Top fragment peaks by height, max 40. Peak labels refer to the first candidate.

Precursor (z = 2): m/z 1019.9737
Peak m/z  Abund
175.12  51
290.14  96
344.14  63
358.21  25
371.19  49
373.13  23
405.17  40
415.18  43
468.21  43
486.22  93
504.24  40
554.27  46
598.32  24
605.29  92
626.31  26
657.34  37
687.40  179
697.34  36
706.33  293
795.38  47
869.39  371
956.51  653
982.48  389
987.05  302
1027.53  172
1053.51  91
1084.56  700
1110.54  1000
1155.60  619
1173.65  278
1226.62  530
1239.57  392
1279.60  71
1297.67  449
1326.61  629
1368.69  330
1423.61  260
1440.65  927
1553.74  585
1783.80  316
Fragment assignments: 175.12 = y1, 290.14 = y2, 344.14 = internal IDD, 371.19 = b4, 405.17 = y3, 415.18 = internal AIDD, 468.21 = b5-H2O, 486.22 = b5, 504.24 = y4, 605.29 = y5, 706.33 = y6, 869.39 = y7, 982.48 = y8, 1053.51 = y9, 1110.54 = y10, 1239.57 = y11, 1326.61 = y12, 1440.65 = y13, 1553.74 = y14, 1783.80 = y16
Sequence: AAIDDLNSEGALYTTVDDR [0.99]
Modifications: none; Theoretical neutral mass: 2037.9491 Da; Precursor mass error: -8.0 ppm; Matched intensity: 54%; Backbone bonds with an ion: 16 of 18; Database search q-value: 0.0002

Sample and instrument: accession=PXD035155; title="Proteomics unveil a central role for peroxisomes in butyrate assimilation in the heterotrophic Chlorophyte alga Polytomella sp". Sample source (organism): Polytomella sp. SAG 198.80. Sample details: strain: SAG 198.80; material: cells; medium: HAP medium with acetate (1 gC/L); time: exponential growth phase. The peptides come from proteins digested with trypsin. The mass spectrometer was Q Exactive HF.